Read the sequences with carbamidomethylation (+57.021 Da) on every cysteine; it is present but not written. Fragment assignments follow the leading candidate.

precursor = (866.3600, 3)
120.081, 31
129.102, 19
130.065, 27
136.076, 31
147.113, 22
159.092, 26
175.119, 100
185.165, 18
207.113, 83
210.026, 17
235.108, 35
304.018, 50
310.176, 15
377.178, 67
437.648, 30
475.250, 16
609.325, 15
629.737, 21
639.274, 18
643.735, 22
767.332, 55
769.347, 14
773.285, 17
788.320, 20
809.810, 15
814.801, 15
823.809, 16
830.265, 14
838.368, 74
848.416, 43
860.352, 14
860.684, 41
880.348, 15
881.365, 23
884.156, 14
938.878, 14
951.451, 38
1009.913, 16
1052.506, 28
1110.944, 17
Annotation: immonium F 120.08; immonium W 159.09; y1 175.12; a2 207.11; b2 235.11; y3 377.18; y5 639.27; y7 767.33; y14^2 769.35; y21^3 788.32; y8 838.37; prec-H2O^3 860.35; prec-NH3^3 860.68; y16^2 938.88; y9 951.45; y18^2 1009.91; y10 1052.51
Putative peptide: SFENTAADWPEMQTLAGAFDSDR with a calcium ion in place of two protons (+37.947 Da); the site is not settled
Confidence: 0.90
From protein: NACHT, LRR and PYD domains-containing protein 5 (NLRP5, P59047)
Species: Homo sapiens

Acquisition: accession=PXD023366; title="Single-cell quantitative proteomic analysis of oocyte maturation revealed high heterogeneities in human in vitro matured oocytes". The sample analysed here came from Homo sapiens. Single-cell label-free proteomics compared human oocytes at the germinal vesicle (immature) stage with metaphase II oocytes matured in vitro or in vivo, to describe protein changes during maturation and heterogeneity of in vitro matured oocytes. Several oocytes were often taken from the same donor. Recorded for this sample: material: oocyte (single cell); time: metaphase II; treatment: in vivo maturation. Proteins were subjected to digestion with trypsin. Fragmentation: HCD; instrument: Q Exactive HF.